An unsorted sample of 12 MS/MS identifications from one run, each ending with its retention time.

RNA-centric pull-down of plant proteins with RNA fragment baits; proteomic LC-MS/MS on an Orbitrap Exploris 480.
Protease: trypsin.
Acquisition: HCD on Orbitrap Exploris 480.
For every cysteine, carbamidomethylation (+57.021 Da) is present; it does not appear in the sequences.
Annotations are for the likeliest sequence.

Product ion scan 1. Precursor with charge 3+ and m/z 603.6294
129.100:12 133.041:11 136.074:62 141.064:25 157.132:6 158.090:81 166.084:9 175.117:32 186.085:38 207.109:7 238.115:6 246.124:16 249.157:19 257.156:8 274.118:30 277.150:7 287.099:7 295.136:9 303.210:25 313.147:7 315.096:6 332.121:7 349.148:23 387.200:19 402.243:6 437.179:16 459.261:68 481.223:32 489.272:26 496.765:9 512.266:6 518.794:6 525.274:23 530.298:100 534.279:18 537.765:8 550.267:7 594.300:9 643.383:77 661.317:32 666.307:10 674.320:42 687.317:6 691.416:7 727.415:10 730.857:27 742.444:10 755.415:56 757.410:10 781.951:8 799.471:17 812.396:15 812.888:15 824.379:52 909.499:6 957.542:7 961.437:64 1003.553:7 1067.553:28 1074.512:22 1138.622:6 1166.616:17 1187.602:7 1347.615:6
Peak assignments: 175.117 y1, 303.210 y2, 489.272 y4, 661.317 y6, 824.379 y7, 961.437 y8, 481.223 y8++, 1074.512 y9, 537.765 y9++, 1187.602 y10, 594.300 y10++, 1347.615 y11, 674.320 y11++, 730.857 y12++, 812.396 y13++, 186.085 b2, 349.148 b3, 332.121 b3-NH3, 158.090 a2, 246.124 internal IC-CO, 249.157 internal YI-CO, 274.118 internal IC, 277.150 internal YI, 387.200 internal ICL, 437.179 internal YIC, 133.041 immonium C(cam), 136.074 immonium Y
Rank 1: NAYICLIHYGDGEKR
Assignment confidence: 0.99
RT (min): 78.6

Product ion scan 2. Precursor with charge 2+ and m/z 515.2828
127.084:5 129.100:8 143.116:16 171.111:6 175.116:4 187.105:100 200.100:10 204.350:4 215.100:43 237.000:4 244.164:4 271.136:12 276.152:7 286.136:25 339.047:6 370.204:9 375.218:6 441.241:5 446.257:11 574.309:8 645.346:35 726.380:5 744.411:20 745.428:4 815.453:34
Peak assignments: 276.152 y2, 375.218 y3, 446.257 y4, 574.309 y5, 645.346 y6, 744.411 y7, 815.453 y8, 215.100 b2, 286.136 b3, 129.100 y1-H2O, 187.105 a2, 143.116 internal VA-CO, 171.111 internal VA, 200.100 internal AQ, 271.136 internal AQA, 370.204 internal AVAQ
Rank 1: DVAVAQAVEK
Assignment confidence: 0.99
RT (min): 53.6

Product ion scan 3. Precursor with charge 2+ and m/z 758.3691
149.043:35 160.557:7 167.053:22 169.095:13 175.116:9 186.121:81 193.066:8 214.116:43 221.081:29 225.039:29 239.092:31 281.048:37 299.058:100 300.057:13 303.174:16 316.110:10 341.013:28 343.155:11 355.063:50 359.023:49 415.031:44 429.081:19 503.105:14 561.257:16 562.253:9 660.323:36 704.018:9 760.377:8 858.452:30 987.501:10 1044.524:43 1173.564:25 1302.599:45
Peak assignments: 175.116 y1, 303.174 y2, 561.257 y4, 660.323 y5, 858.452 y7, 987.501 y8, 1044.524 y9, 1173.564 y10, 1302.599 y11, 214.116 b2, 343.155 b3, 186.121 a2, 316.110 internal EEG
Rank 1: NVEEGEVVVEEQR
Assignment confidence: 0.99
RT (min): 59.4

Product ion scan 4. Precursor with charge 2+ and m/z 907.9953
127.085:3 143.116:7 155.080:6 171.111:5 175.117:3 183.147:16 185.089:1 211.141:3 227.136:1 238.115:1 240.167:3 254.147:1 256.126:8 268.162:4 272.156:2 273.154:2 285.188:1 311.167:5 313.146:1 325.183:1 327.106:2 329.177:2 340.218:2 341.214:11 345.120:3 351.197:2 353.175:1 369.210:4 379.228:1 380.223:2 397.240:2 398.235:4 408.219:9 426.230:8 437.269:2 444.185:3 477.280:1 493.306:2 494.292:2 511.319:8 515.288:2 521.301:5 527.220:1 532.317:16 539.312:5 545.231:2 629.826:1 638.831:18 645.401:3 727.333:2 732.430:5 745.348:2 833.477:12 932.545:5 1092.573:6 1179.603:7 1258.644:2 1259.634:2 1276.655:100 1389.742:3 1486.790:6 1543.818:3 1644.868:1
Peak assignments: 175.117 y1, 532.317 y4, 645.401 y5, 732.430 y6, 833.477 y7, 932.545 y8, 1092.573 y9, 1179.603 y10, 1276.655 y11, 638.831 y11++, 1389.742 y12, 1486.790 y13, 1543.818 y14, 1644.868 y15, 171.111 b2, 272.156 b3, 329.177 b4, 426.230 b5, 539.312 b6, 515.288 y4-NH3, 1258.644 y11-H2O, 1259.634 y11-NH3, 629.826 y11-H2O++, 254.147 b3-H2O, 311.167 b4-H2O, 408.219 b5-H2O, 521.301 b6-H2O, 143.116 a2, 398.235 a5, 511.319 a6, 127.085 internal GP-CO, 155.080 internal GP, 183.147 internal PI-CO, 185.089 internal PS, 211.141 internal PI, 238.115 internal TGP-H2O, 256.126 internal TGP, 268.162 internal GPI, 327.106 internal PSC-H2O, 345.120 internal PSC, 369.210 internal ITGP, 444.185 internal PSCV, 545.231 internal PSCVT
Rank 1: GITGPIPSCVTSLPFLR
Assignment confidence: 0.99
RT (min): 98.5

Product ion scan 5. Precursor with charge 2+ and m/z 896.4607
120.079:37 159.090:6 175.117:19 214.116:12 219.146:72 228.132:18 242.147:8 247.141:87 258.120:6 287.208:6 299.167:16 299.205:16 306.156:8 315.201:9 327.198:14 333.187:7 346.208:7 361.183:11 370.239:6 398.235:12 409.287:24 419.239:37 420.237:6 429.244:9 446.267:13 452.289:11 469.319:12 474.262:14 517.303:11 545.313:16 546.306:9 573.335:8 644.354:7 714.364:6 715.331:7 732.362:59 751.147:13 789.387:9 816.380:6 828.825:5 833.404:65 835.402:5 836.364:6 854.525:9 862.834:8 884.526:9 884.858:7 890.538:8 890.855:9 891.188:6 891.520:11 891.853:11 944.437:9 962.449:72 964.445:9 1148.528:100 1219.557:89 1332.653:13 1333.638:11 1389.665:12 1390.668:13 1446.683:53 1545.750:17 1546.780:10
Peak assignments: 175.117 y1, 306.156 y2, 419.239 y3, 732.362 y6, 833.404 y7, 962.449 y8, 1148.528 y9, 1219.557 y10, 1332.653 y11, 1389.665 y12, 1446.683 y13, 1545.750 y14, 247.141 b2, 346.208 b3, 573.335 b6, 715.331 y6-NH3, 816.380 y7-NH3, 944.437 y8-H2O, 219.146 a2, 214.116 internal VGG, 228.132 internal GGL, 242.147 internal GLA, 258.120 internal AW, 299.167 internal GGLA, 327.198 internal VGGL, 361.183 internal FVGG, 120.079 immonium F, 159.090 immonium W, 1390.668 y12 isotope
Rank 1: VFVGGLAWETPTDIMR
Assignment confidence: 0.99
RT (min): 97.1

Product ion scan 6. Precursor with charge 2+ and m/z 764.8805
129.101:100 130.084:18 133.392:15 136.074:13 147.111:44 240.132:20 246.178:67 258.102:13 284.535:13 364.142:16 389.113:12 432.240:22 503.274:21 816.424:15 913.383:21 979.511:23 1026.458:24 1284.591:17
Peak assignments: 147.111 y1, 246.178 y2, 432.240 y4, 503.274 y5, 913.383 b7, 1026.458 b8, 129.101 y1-H2O, 130.084 y1-NH3, 240.132 b2-H2O, 136.074 immonium Y
Rank 1: KEEYYEAIAADVK
Assignment confidence: 0.99
RT (min): 77.2

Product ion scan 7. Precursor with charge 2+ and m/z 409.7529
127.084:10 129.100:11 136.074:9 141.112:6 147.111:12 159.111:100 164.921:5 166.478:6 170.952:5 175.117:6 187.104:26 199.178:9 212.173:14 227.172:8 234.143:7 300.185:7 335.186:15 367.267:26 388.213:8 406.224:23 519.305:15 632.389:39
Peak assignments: 147.111 y1, 234.143 y2, 335.186 y3, 406.224 y4, 519.305 y5, 632.389 y6, 187.104 b2, 300.185 b3, 129.100 y1-H2O, 388.213 y4-H2O, 159.111 a2, 199.178 internal LL-CO, 227.172 internal LL
Rank 1: SVLLATSK
Assignment confidence: 0.99
RT (min): 50.7

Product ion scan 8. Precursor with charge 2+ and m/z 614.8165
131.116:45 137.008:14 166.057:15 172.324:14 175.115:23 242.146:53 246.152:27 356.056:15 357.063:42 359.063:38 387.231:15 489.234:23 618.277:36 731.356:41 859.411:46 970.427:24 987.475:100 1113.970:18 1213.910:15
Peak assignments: 175.115 y1, 246.152 y2, 489.234 y4, 618.277 y5, 731.356 y6, 859.411 y7, 987.475 y8, 242.146 b2
Rank 1: LQQQLENEAR
Assignment confidence: 0.99
RT (min): 42.6

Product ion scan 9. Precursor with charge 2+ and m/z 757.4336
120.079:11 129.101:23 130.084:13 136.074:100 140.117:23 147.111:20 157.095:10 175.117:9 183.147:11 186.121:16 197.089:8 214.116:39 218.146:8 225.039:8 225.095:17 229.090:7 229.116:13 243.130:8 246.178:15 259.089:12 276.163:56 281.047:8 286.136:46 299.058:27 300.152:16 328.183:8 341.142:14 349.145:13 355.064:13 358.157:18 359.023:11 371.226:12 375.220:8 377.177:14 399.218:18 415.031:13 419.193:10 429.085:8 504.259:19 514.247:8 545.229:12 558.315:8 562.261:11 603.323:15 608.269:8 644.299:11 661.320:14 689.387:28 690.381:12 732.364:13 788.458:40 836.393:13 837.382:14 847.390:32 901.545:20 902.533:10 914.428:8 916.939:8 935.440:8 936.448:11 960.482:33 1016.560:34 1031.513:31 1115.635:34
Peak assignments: 175.117 y1, 276.163 y2, 689.387 y6, 788.458 y7, 901.545 y8, 1016.560 y9, 1115.635 y10, 558.315 y10++, 157.095 b2, 286.136 b3, 399.218 b4, 129.101 a2, 371.226 a4, 300.152 internal GEI, 328.183 internal IVD
Rank 1: VGEIVDIVGLKDTR
Assignment confidence: 0.99
RT (min): 89.9

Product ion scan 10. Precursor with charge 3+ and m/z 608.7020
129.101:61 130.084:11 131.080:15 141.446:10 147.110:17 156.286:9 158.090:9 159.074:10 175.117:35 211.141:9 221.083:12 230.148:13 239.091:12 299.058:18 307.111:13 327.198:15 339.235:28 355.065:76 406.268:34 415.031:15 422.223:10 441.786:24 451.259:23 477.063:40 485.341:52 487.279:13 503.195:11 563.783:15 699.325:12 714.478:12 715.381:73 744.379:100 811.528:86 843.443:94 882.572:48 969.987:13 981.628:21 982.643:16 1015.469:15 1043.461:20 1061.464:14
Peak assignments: 147.110 y1, 485.341 y4, 714.478 y6, 811.528 y7, 406.268 y7++, 882.572 y8, 441.786 y8++, 981.628 y9, 159.074 b2, 487.279 b5, 744.379 b8, 843.443 b9, 422.223 b9++, 129.101 y1-H2O, 130.084 y1-NH3, 131.080 a2, 211.141 internal PL, 230.148 internal TK, 327.198 internal PTK, 339.235 internal KPL
Rank 1: SATKVDAAVVAPTKPLKK
Assignment confidence: 0.99
RT (min): 53.3

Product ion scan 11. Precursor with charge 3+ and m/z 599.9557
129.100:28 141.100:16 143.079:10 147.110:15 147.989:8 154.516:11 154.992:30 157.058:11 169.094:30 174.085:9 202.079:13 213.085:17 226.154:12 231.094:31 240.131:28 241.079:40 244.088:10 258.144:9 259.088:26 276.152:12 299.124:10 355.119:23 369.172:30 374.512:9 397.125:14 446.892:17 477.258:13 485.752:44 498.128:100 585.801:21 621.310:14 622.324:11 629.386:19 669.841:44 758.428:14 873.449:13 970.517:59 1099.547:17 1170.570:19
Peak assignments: 147.110 y1, 276.152 y2, 629.386 y5, 758.428 y6, 873.449 y7, 970.517 y8, 485.752 y8++, 1099.547 y9, 1170.570 y10, 585.801 y10++, 621.310 y11++, 669.841 y12++, 259.088 b2, 129.100 y1-H2O, 258.144 y2-H2O, 241.079 b2-H2O, 355.119 b3-H2O, 231.094 a2, 240.131 internal PAA, 369.172 internal PAAE
Rank 1: EENSPAAEPDEPKKEK
Assignment confidence: 0.99
RT (min): 24.9

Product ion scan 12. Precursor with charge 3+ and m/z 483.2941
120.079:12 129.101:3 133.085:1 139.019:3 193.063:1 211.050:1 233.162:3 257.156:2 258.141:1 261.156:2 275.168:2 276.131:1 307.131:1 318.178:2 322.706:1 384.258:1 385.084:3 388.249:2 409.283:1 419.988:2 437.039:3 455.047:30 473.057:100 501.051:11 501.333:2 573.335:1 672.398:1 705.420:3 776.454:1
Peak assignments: 275.168 y2, 388.249 y3, 501.333 y4, 705.420 y6, 776.454 y7, 261.156 b2, 573.335 b5, 672.398 b6, 129.101 y1-H2O, 257.156 y2-H2O, 258.141 y2-NH3, 233.162 a2, 120.079 immonium F
Rank 1: FLKPSVAGFLLQK
Assignment confidence: 0.99
RT (min): 92.8